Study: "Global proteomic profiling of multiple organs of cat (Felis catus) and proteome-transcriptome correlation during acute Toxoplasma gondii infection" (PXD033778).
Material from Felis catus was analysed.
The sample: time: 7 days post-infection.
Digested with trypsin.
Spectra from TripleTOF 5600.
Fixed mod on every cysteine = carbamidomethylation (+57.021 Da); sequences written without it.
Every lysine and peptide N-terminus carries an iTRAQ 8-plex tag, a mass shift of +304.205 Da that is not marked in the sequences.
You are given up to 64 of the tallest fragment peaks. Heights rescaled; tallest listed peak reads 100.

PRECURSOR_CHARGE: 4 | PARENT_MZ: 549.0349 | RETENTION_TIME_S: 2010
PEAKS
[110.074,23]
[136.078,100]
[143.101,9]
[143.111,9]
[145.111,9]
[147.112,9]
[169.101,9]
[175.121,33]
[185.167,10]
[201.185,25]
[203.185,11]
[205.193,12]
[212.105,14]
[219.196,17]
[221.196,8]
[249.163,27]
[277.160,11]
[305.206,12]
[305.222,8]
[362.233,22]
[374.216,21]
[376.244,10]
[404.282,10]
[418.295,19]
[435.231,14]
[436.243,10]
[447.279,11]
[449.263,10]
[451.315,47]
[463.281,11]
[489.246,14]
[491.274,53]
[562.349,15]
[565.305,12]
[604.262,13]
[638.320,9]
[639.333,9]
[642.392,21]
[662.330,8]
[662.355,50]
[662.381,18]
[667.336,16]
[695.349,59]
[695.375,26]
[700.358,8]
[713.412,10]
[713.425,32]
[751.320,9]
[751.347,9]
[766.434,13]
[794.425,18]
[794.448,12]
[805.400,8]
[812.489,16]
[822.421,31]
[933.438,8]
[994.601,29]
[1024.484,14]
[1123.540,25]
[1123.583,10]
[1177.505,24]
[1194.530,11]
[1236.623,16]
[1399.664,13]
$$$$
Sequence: GEFGVYLVSDGSSRPYR
Chance of being right: 99%
Modifications: only the fixed ones
Precursor mass error: -2.9 ppm
Matched intensity: 33%
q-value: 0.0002
Species: Felis catus
Precursor neutral mass: 2192.110 Da
Stretches of unproven order: F3-G4, S9-D10, G11-R14, P15-Y16
Ions assigned: {"136.078": "imm. Y", "175.121": "y1", "362.233": "b1", "435.231": "y3", "463.281": "a2", "491.274": "b2", "695.375": "b4", "700.358": "y12^2+", "766.434": "a5", "794.425": "b5", "805.400": "y7-NH3", "822.421": "y7", "1024.484": "y9", "1123.540": "y10", "1236.623": "y11"}